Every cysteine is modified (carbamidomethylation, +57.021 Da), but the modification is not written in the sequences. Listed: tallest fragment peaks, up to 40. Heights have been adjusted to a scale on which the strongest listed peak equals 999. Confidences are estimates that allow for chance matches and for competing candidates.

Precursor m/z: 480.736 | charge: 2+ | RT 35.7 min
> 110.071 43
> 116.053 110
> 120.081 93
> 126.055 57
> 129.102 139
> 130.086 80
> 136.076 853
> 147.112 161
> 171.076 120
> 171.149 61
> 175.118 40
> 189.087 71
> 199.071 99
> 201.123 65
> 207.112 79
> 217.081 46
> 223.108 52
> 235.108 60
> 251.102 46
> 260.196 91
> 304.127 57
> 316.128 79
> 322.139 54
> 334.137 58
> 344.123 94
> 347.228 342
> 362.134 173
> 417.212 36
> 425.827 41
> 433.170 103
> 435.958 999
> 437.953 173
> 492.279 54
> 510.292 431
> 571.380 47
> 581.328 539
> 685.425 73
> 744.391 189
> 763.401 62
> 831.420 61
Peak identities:
mz,ion
129.102,y1-H2O
130.086,y1-NH3
136.076,imm Y
147.112,y1
189.087,a2
199.071,b2-H2O
201.123,internal-SL
207.112,internal-YA-CO
217.081,b2
223.108,internal-SY-CO
235.108,internal-YA
251.102,internal-SY
260.196,y2
304.127,internal-SYA-H2O
322.139,internal-SYA
347.228,y3
362.134,b3-H2O
433.170,b4-H2O
492.279,y4-H2O
510.292,y4
581.328,y5
744.391,y6
831.420,y7
Proposed peptide: ESYAYSLK
Match probability: 0.99
Other candidates: none found
Mods: none
Molecular formula: C44H65N9O15
Matched intensity: 64%
Bond coverage: 7 of 7
Protein's organism: Homo sapiens
Order taken from the database: none

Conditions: The sample was obtained from Homo sapiens. Method used for fragmentation: HCD.